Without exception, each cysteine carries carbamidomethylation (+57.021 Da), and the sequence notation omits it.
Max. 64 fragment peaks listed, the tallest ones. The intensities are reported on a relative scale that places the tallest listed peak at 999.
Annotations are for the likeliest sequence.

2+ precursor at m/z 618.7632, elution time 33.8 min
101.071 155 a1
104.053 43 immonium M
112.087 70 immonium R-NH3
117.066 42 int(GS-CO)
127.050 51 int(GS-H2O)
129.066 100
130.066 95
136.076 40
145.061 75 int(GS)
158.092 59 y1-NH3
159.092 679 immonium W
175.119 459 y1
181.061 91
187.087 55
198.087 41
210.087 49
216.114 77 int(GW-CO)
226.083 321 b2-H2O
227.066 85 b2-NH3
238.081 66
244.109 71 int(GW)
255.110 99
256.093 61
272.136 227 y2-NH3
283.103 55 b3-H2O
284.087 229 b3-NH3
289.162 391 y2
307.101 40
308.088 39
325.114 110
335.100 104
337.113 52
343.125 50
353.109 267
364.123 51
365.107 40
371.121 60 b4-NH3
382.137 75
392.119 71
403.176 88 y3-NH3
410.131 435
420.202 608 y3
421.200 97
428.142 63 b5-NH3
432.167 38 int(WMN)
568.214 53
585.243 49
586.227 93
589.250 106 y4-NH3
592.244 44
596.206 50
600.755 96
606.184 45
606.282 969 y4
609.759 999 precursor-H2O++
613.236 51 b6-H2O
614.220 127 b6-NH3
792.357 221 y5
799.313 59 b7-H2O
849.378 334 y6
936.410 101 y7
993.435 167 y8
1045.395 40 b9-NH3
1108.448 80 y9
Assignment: QDGSGWWMNR [99%]
Modified residues: none
Elemental formula: C53H73N17O16S
Calculated monoisotopic mass: 1235.5142 Da
Stretches of unproven order: none

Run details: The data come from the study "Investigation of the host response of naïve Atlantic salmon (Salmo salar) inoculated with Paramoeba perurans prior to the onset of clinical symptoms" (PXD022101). The sample was obtained from Salmo salar. Serum diluted in Tris/SDS buffer, reduced with DTT, FASP clean-up, iodoacetamide alkylation, trypsin digestion, C18 StageTip desalting; 60 min C18 nanoLC gradient, Q Exactive data-dependent top-12 HCD, label-free. Experimental condition: material: blood serum. Enzymatic digestion was performed using trypsin. Instrument = Q Exactive; fragmentation = HCD.